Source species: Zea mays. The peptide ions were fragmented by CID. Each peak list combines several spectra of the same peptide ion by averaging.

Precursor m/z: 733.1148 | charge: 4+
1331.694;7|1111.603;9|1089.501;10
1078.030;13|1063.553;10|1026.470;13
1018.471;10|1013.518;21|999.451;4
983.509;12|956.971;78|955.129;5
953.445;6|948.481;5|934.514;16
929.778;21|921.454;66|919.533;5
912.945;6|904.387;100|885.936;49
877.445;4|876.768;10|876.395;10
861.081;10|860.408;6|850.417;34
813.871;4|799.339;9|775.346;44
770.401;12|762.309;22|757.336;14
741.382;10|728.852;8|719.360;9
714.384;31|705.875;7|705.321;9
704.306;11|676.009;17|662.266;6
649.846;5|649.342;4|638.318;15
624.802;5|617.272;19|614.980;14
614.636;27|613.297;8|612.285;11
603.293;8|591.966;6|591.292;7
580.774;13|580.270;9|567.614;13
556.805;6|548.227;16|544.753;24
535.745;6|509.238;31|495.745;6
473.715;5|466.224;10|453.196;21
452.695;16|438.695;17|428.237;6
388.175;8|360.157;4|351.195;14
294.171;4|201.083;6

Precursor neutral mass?
Evaluating 4 × (m/z − 1.00728) gives 2928.430 Da.

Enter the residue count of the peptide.
Number of residues: 25.

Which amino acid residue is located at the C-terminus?
K = lysine.

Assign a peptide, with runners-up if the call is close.
- AAC(+57.02)KWSAELAAAC(+57.02)EIWKEIKFDGFK	99%

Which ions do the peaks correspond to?
201.08: int AE, 351.20: y3, 388.18: b7^2, 452.70: b8^2, 466.22: y4, 509.24: b9^2, 535.75: b10-18^2, 544.75: b10^2, 580.27: b11^2, 580.77: b11^2 iso1, 613.30: y5, 614.64: y15^3, 614.98: y15^3 iso1, 617.27: b5, 638.32: y16^3, 649.34: y10^2, 649.85: y10^2 iso1, 676.01: y17^3, 704.31: b6, 705.32: b6 iso1, 705.88: y11^2, 728.85: parent-17^4, 741.38: y6, 757.34: b7-18, 770.40: y12^2, 775.35: b7, 850.42: y13^2, 860.41: b22^3, 876.40: a8, 885.94: y14^2, 904.39: b8, 912.95: y15-17^2, 921.45: y15^2, 929.78: y23^3, 953.45: y24^3, 956.97: y16^2, 983.51: y8, 999.45: b9-18, 1013.52: y17^2, 1078.03: y18^2, 1111.60: y9

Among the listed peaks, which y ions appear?
y3, y4, y5, y6, y8, y9, y10, y11, y12, y13, y14, y15, y16, y17, y18, y23 and y24.

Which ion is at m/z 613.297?
Assignment for m/z 613.297: y5, i.e. the last 5 residues (FDGFK), charge 1+.

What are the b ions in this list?
b5, b6, b7, b8, b9, b10, b11 and b22.

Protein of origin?
Ribulose bisphosphate carboxylase large chain (rbcL, P00874), residues 447 to 471.